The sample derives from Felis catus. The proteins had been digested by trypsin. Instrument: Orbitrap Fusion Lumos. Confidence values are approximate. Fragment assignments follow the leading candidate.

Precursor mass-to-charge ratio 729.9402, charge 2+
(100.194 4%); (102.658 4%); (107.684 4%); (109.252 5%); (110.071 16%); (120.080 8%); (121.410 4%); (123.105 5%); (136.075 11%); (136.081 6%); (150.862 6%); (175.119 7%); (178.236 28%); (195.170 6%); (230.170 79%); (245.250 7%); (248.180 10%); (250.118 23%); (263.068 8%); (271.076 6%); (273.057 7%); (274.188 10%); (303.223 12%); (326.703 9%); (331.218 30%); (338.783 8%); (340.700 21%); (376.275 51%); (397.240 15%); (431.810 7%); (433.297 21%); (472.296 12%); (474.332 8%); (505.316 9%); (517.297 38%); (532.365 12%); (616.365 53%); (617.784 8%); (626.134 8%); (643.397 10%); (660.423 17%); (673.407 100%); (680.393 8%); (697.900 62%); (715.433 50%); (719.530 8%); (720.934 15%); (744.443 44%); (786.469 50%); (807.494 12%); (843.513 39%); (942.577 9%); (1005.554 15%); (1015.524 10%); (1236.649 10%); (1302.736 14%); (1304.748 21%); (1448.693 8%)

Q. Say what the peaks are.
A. {"376.275": "y1", "505.316": "y2", "673.407": "y4", "744.443": "y5", "843.513": "y6", "942.577": "y7", "331.218": "b1", "517.297": "b2", "616.365": "b3", "715.433": "b4", "786.469": "b5", "303.223": "a1", "720.934": "p-18(2+)", "230.170": "tag ion"}

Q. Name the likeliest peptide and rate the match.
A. [TMT6plex]-TWVVAPAEK[TMT6plex], probability 99%

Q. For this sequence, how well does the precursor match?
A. Calculated m/z 729.9397 implies an error of +0.7 ppm.

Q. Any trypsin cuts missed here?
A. No missed cleavages.